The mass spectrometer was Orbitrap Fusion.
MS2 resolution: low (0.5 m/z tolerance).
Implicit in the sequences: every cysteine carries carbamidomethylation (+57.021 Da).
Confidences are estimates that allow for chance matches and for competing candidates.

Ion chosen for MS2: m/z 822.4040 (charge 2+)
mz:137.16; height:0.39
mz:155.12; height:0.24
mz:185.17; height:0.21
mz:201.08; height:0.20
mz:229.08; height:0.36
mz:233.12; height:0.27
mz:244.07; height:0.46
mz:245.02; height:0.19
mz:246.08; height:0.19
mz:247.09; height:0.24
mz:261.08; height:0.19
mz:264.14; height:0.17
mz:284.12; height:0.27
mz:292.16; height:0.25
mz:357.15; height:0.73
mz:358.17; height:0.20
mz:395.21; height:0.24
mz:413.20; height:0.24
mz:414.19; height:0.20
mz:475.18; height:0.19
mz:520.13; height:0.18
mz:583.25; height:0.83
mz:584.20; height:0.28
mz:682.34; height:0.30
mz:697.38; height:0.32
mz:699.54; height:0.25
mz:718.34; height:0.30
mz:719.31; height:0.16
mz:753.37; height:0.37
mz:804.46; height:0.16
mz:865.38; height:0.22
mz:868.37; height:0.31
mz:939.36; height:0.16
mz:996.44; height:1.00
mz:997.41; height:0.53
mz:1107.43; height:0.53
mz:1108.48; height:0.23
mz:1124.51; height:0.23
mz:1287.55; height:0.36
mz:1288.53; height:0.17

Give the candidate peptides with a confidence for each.
1. IDQYQGADAVGLEEK[+8.0142] | 0.99

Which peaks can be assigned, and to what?
155.12 y1
284.12 y2
413.20 y3
583.25 y5
682.34 y6
753.37 y7
868.37 y8
939.36 y9
996.44 y10
1124.51 y11
1287.55 y12
229.08 b2
357.15 b3
520.13 b4
137.16 y1-H2O
395.21 y3-H2O
699.54 y13-H2O++
201.08 a2
358.17 b3 isotope
584.20 y5 isotope
997.41 y10 isotope
1288.53 y12 isotope

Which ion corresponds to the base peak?
Peak m/z 996.44 -> y10: the last 10 residues (GADAVGLEEK), charge 1+.